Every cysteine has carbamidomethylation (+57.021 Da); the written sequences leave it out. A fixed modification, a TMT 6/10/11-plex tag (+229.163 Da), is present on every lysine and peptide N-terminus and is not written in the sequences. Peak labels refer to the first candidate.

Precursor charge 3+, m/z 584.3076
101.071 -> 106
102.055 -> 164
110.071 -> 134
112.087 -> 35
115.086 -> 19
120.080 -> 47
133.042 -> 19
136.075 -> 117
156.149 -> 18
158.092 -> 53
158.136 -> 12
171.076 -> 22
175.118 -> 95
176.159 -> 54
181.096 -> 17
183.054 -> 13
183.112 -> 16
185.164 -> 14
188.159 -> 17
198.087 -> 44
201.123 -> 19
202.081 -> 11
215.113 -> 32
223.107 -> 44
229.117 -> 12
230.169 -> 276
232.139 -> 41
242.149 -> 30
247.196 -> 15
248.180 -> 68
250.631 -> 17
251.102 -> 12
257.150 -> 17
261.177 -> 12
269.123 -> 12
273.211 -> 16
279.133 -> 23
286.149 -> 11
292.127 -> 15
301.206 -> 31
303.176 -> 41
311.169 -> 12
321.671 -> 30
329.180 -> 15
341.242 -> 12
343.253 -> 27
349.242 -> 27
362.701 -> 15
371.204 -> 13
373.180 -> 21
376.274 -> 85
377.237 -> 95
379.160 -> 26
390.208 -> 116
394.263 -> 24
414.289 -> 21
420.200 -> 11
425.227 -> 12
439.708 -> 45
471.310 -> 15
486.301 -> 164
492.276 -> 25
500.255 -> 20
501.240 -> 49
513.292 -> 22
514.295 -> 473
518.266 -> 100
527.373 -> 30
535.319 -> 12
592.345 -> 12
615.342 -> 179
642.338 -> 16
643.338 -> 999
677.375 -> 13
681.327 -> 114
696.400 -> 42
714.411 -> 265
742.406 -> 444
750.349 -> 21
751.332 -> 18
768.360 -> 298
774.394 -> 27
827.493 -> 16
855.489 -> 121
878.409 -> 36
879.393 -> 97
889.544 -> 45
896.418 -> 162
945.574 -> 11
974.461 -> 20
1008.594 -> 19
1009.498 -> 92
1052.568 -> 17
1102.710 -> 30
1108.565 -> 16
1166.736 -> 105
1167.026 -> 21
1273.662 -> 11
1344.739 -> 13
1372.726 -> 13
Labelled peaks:
| m/z | ion |
|---|---|
| 175.12 | y1 +R |
| 232.14 | y2 +G |
| 303.18 | y3 +A |
| 390.21 | y4 +S |
| 518.27 | y5 +Q |
| 681.33 | y6 +Y |
| 768.36 | y7 +S |
| 896.42 | y8 +Q |
| 1009.50 | y9 +L |
| 1108.57 | y10 +V |
| 377.24 | b1 +F |
| 514.30 | b2 +H |
| 643.34 | b3 +E |
| 742.41 | b4 +V |
| 855.49 | b5 +L |
| 492.28 | b6++ +Q |
| 158.09 | y1-NH3 |
| 215.11 | y2-NH3 |
| 286.15 | y3-NH3 |
| 373.18 | y4-NH3 |
| 500.26 | y5-H2O |
| 501.24 | y5-NH3 |
| 250.63 | y5-H2O++ |
| 750.35 | y7-H2O |
| 751.33 | y7-NH3 |
| 878.41 | y8-H2O |
| 879.39 | y8-NH3 |
| 439.71 | y8-H2O++ |
| 362.70 | b4-H2O++ |
| 1052.57 | b7-H2O |
| 349.24 | a1 |
| 486.30 | a2 |
| 615.34 | a3 |
| 714.41 | a4 |
| 827.49 | a5 |
| 201.12 | EV-CO internal |
| 223.11 | SY-CO internal |
| 229.12 | EV internal |
| 242.15 | LQ internal |
| 251.10 | SY internal |
| 292.13 | YQ internal |
| 311.17 | LQS-H2O internal |
| 329.18 | LQS internal |
| 379.16 | QSY internal |
| 101.07 | imm. Q |
| 102.06 | imm. E |
| 110.07 | imm. H |
| 112.09 | imm. R-NH3 |
| 120.08 | imm. F |
| 136.08 | imm. Y |
| 230.17 | cleaved tag |
Best hit: FHEVLQSYQSAGR
Chance of being right: 99%
Modifications: only the fixed ones
Elemental formula: C75[13C]4H120N21[15N]O23
Intensity explained: 82%
Source protein: Cell cycle checkpoint protein RAD17 (NEMVEDRAFT_v1g125757, A7SP76)
Observed mass: 1749.901 Da

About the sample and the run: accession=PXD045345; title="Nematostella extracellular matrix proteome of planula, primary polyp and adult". The analysed material came from Nematostella vectensis. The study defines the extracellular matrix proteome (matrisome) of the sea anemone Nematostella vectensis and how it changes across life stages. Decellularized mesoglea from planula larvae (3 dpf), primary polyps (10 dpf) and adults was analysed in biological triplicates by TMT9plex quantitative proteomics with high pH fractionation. Sample conditions: material: decellularized mesoglea (extracellular matrix). Peptides were generated by digestion with trypsin. Instrument used: Q Exactive.